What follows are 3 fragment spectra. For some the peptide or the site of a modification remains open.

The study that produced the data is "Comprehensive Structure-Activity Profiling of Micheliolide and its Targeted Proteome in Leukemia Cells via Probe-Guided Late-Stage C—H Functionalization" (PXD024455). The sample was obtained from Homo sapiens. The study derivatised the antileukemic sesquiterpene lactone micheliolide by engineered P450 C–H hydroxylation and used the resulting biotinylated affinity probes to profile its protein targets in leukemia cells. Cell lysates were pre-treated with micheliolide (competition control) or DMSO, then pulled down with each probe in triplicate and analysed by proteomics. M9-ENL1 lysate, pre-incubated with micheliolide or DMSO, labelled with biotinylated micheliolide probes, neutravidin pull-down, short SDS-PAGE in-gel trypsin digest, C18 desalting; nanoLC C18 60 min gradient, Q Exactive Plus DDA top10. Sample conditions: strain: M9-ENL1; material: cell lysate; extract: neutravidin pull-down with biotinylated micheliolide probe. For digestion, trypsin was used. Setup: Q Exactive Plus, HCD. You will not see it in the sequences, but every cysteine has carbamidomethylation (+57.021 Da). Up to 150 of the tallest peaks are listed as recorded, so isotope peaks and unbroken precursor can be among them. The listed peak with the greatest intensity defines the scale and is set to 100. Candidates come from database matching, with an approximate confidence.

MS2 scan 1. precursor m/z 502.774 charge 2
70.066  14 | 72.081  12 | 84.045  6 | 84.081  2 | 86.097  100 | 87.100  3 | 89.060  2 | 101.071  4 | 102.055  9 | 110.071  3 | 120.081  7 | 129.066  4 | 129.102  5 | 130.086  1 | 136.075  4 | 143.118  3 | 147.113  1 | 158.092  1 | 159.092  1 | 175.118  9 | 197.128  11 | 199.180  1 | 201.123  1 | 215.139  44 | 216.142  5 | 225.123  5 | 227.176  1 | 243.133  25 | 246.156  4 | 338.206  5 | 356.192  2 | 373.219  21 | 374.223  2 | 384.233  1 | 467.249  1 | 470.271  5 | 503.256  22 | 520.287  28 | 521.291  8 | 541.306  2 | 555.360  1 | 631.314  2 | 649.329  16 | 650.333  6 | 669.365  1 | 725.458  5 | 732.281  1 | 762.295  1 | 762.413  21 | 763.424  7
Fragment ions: 175.118 is y1; 373.219 is y3; 520.287 is y4; 649.329 is y5; 762.413 is y6; 243.133 is b2; 158.092 is y1-NH3; 356.192 is y3-NH3; 631.314 is y5-H2O; 225.123 is b2-H2O; 338.206 is b3-H2O; 467.249 is b4-H2O; 102.055 is a1; 215.139 is a2; 199.180 is internal IL-CO; 227.176 is internal IL; 70.066 is imm(P); 84.045 is imm(E-H2O); 86.097 is imm(L/I); 120.081 is imm(F); 87.100 is imm(L/I) isotope; 216.142 is a2 isotope; 374.223 is y3 isotope; 521.291 is y4 isotope; 650.333 is y5 isotope; 763.424 is y6 isotope
Assignment: EILEFPTR
How sure: near certain, 99%
Also possible: none in contention

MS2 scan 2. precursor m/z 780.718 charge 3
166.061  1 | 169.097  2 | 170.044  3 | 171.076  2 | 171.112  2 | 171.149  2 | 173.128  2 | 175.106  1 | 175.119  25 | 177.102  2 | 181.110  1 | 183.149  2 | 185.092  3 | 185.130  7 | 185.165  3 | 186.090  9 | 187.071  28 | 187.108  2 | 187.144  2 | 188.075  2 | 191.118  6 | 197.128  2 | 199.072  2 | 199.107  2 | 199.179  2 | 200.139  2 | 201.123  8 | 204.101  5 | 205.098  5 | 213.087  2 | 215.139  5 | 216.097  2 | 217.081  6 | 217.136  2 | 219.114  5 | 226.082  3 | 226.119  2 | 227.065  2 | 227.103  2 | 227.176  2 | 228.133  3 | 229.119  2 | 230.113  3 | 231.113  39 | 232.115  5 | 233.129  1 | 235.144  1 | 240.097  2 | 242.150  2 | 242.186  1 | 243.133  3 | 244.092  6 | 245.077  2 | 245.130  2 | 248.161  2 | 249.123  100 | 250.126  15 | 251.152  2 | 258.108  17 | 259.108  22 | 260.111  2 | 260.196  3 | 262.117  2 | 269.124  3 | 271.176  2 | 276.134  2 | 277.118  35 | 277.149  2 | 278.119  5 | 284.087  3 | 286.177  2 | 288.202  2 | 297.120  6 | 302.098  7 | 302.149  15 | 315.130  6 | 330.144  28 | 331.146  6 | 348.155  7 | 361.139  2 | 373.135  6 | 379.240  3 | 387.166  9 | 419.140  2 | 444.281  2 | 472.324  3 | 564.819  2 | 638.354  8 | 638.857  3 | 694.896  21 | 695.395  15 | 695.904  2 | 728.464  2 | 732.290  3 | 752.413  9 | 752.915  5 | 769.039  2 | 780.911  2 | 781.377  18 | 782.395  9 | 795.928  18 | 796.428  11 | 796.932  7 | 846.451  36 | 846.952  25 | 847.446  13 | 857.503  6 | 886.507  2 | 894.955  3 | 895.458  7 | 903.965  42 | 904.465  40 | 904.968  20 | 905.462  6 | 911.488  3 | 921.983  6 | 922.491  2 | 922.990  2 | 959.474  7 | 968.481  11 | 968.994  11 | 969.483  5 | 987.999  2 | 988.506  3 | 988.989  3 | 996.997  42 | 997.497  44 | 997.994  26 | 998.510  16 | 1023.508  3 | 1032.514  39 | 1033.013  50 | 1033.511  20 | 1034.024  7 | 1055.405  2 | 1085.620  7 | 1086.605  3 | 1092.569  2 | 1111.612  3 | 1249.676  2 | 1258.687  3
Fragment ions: 175.119 is y1; 288.202 is y2; 472.324 is y4; 379.240 is y6(2+); 886.507 is y7; 564.819 is y9(2+); 638.354 is y10(2+); 694.896 is y11(2+); 752.413 is y12(2+); 795.928 is y13(2+); 846.451 is y14(2+); 903.965 is y15(2+); 968.481 is y16(2+); 996.997 is y17(2+); 1032.514 is y18(2+); 277.118 is b2; 348.155 is b3; 271.176 is y2-NH3; 1111.612 is y9-NH3; 1258.687 is y10-NH3; 894.955 is y15-H2O(2+); 895.458 is y15-NH3(2+); 959.474 is y16-H2O(2+); 987.999 is y17-H2O(2+); 1023.508 is y18-H2O(2+); 259.108 is b2-H2O; 330.144 is b3-H2O; 387.166 is b4-H2O; 732.290 is b7-H2O; 249.123 is a2; 185.130 is internal IA; 187.071 is internal GE; 191.118 is internal FA-CO; 199.072 is internal DT-H2O; 201.123 is internal DL-CO; 215.139 is internal LE-CO; 217.081 is internal DT; 219.114 is internal FA; 227.065 is internal ED-H2O; 229.119 is internal DL; 240.097 is internal AGE-H2O; 243.133 is internal LE; 245.077 is internal ED; 258.108 is internal AGE; 276.134 is internal FAG; 284.087 is internal GED-H2O; 302.098 is internal GED; 373.135 is internal AGED; 419.140 is internal DTSD; 188.075 is internal GE isotope; 250.126 is a2 isotope; 260.111 is b2-H2O isotope; 278.119 is b2 isotope; 331.146 is b3-H2O isotope; 638.857 is y10(2+) isotope; 695.395 is y11(2+) isotope; 695.904 is y11(2+) 2nd isotope; 752.915 is y12(2+) isotope; 796.428 is y13(2+) isotope; 796.932 is y13(2+) 2nd isotope; 846.952 is y14(2+) isotope; 847.446 is y14(2+) 2nd isotope; 904.465 is y15(2+) isotope; 904.968 is y15(2+) 2nd isotope; 905.462 is y15(2+) 3rd isotope; 988.506 is y17-H2O(2+) isotope; 997.497 is y17(2+) isotope; 997.994 is y17(2+) 2nd isotope; 1033.013 is y18(2+) isotope; 1033.511 is y18(2+) 2nd isotope
Assignment: EFAGEDTSDLFLEEREIALR
How sure: near certain, 99%
Also possible: none in contention

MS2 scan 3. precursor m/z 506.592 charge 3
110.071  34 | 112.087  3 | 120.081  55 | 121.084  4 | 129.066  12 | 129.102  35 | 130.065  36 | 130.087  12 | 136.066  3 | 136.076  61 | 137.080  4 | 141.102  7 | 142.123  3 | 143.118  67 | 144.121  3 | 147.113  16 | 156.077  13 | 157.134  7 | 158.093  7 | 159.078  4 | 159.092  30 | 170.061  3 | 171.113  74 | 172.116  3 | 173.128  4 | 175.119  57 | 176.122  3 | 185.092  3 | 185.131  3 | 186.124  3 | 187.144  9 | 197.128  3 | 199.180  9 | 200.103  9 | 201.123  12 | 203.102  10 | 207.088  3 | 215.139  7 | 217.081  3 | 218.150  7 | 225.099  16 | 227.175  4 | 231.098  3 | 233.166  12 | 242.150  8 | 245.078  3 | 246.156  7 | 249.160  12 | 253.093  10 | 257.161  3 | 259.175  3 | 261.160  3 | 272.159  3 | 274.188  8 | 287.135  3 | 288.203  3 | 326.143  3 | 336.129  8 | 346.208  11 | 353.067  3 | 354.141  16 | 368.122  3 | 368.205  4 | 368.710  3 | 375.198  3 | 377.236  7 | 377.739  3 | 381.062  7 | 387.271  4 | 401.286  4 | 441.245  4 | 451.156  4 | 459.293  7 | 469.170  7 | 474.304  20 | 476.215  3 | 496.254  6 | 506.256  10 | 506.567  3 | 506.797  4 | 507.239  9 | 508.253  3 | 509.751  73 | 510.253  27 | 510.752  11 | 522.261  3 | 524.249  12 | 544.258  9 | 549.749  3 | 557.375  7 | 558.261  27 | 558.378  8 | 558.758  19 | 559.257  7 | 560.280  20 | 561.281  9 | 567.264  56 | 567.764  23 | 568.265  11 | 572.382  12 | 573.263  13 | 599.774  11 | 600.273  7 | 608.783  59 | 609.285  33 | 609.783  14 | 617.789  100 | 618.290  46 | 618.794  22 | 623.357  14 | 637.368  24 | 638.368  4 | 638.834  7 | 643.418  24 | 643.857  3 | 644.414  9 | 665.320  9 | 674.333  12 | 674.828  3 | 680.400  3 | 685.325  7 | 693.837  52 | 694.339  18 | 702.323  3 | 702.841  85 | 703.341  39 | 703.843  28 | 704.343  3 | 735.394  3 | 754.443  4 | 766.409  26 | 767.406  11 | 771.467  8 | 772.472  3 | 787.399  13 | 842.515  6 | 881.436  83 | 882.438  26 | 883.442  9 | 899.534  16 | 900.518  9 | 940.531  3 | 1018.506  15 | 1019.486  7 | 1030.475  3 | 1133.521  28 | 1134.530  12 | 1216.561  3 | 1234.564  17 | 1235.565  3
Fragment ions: 147.113 is y1; 197.128 is y3(2+); 1133.521 is y9; 567.264 is y9(2+); 1234.564 is y10; 617.789 is y10(2+); 674.333 is y11(2+); 702.841 is y12(2+); 171.113 is b2; 129.102 is y1-H2O; 130.087 is y1-NH3; 558.261 is y9-H2O(2+); 1216.561 is y10-H2O; 608.783 is y10-H2O(2+); 665.320 is y11-H2O(2+); 693.837 is y12-H2O(2+); 143.118 is a2; 187.144 is internal LT-CO; 203.102 is internal TE-CO; 215.139 is internal LT; 231.098 is internal TE; 272.159 is internal GLT; 120.081 is imm(F); 136.076 is imm(Y); 121.084 is imm(F) isotope; 137.080 is imm(Y) isotope; 144.121 is a2 isotope; 172.116 is b2 isotope; 558.758 is y9-H2O(2+) isotope; 559.257 is y9-H2O(2+) 2nd isotope; 567.764 is y9(2+) isotope; 568.265 is y9(2+) 2nd isotope; 609.285 is y10-H2O(2+) isotope; 609.783 is y10-H2O(2+) 2nd isotope; 618.290 is y10(2+) isotope; 618.794 is y10(2+) 2nd isotope; 674.828 is y11(2+) isotope; 694.339 is y12-H2O(2+) isotope; 703.341 is y12(2+) isotope; 703.843 is y12(2+) 2nd isotope; 704.343 is y12(2+) 3rd isotope; 1134.530 is y9 isotope; 1235.565 is y10 isotope
Assignment: LGLTEVDSM[+15.9949]YVFK
How sure: toss-up, 40%
Also possible: another sequence or form, toss-up, 60%